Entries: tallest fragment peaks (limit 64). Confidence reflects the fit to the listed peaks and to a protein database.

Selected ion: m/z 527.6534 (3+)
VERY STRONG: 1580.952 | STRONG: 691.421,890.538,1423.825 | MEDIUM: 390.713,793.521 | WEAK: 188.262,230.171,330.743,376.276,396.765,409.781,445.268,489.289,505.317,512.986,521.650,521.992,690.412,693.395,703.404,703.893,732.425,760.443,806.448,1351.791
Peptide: [+229.1629]-K[+229.1629]TSN[+0.9840]SVEK[+229.1629]
Conf.: confident
Other candidates: none
Explained intensity: 71%; Cleavages seen: 5 of 7; Organism: Mus musculus; Observed mass: 1579.938 Da
Peak identities: {"230.171": "tag ion", "376.276": "y1", "489.289": "b5^2+", "505.317": "y2", "521.650": "precursor-18^3+", "691.421": "y4", "806.448": "y5", "890.538": "b4", "1580.952": "precursor"}

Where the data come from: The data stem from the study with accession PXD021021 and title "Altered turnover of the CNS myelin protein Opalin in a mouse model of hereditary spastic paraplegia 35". Taxon: Mus musculus. Recorded for this sample: material: brain myelin; mixed conditions: wild type and FA2H knockout at 6, 13 and 17 months. Enzymatic digestion was performed using trypsin. Mass spectrometer: LTQ Orbitrap Velos. Note that fragments of known charge are reported as if singly charged.